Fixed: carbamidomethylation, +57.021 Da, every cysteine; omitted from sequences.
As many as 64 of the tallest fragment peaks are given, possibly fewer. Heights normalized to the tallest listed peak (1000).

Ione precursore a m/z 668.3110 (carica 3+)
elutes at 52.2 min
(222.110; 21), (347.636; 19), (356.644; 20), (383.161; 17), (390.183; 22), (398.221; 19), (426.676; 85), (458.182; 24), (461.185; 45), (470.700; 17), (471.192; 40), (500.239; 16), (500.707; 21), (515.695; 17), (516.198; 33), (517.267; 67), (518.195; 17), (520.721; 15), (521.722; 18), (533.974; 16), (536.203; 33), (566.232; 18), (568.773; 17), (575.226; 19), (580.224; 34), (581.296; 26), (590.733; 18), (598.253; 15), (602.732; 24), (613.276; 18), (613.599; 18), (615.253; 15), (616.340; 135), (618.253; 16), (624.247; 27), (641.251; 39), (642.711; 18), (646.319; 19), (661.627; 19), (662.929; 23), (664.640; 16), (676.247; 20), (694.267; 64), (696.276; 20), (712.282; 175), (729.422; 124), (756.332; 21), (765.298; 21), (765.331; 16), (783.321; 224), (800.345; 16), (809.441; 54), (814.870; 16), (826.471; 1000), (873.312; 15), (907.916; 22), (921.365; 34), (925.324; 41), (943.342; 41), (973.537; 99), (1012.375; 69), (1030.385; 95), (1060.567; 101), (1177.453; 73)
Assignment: EHASESAACSFPLVQVDR (99%)
Modified residues: only the fixed ones | Chemical formula: C84H131N25O30S | Precursor error: -5.1 ppm | Explained intensity: 75% | Cleavages seen: 9 of 17 | Species: Bos taurus
Peak labels: 517.267 -> y4 | 616.340 -> y5 +V | 729.422 -> y6 +L | 826.471 -> y7 +P | 973.537 -> y8 +F | 1060.567 -> y9 +S | 646.319 -> y11^2 +AC | 641.251 -> b6 | 712.282 -> b7 +A | 356.644 -> b7^2 | 783.321 -> b8 +A | 943.342 -> b9 +C | 1030.385 -> b10 +S | 515.695 -> b10^2 | 1177.453 -> b11 +F | 500.239 -> y4-NH3 | 809.441 -> y7-NH3 | 536.203 -> b5-H2O | 694.267 -> b7-H2O | 347.636 -> b7-H2O^2 | 765.298 -> b8-H2O | 383.161 -> b8-H2O^2 | 925.324 -> b9-H2O | 1012.375 -> b10-H2O | 580.224 -> b11-H2O^2

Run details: The sample was prepared from Bos taurus. Sample details: material: pool of 4 embryos; time: 4-6 cell stage. Protease used: trypsin. MS instrument: timsTOF.